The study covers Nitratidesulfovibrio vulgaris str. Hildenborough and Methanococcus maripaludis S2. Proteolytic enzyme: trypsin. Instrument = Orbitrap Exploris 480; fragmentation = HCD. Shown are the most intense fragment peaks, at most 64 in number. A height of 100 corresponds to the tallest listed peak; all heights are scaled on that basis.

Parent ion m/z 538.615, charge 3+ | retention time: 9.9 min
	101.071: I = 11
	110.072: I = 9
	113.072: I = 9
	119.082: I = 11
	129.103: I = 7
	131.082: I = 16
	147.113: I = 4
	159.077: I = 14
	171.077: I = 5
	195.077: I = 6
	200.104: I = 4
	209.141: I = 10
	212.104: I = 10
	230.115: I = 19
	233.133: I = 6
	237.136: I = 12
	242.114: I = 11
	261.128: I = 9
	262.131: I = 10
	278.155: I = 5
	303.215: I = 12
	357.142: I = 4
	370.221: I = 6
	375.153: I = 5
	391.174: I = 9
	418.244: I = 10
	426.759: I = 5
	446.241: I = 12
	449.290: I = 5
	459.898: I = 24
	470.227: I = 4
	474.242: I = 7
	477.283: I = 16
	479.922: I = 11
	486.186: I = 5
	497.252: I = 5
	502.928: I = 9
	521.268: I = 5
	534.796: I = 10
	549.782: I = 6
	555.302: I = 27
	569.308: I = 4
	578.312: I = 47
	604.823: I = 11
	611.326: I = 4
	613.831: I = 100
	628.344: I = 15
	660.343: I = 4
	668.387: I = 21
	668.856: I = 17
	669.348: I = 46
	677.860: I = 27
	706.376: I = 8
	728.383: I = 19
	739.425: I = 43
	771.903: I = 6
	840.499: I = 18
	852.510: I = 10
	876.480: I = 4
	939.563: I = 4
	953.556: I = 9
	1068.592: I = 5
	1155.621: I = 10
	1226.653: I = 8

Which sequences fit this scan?
ASTQASDTIALHDRK
ID confidence: 99%

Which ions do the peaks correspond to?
[(101.071, "immonium Q"), (110.072, "immonium H"), (129.103, "y1-H2O"), (131.082, "a2"), (147.113, "y1"), (159.077, "b2"), (200.104, "int QA"), (212.104, "int TQ-H2O"), (230.115, "int TQ"), (242.114, "b3-H2O"), (278.155, "y4^2"), (303.215, "y2"), (375.153, "int ASDT"), (418.244, "y3"), (426.759, "y7^2"), (477.283, "y8^2"), (534.796, "y9^2"), (555.302, "y4"), (569.308, "y10-H2O^2"), (578.312, "y10^2"), (604.823, "y11-H2O^2"), (613.831, "y11^2"), (668.387, "y5"), (668.856, "y12-H2O^2"), (669.348, "y12-NH3^2"), (677.860, "y12^2"), (728.383, "y13^2"), (739.425, "y6"), (771.903, "y14^2"), (852.510, "y7"), (953.556, "y8"), (1068.592, "y9"), (1155.621, "y10"), (1226.653, "y11")]
Probably co-isolated: HVVIPAQNAK (2+, m/z 538.82): b2 237.136, b4 449.290, y6 628.344, y8 840.499, y9 939.563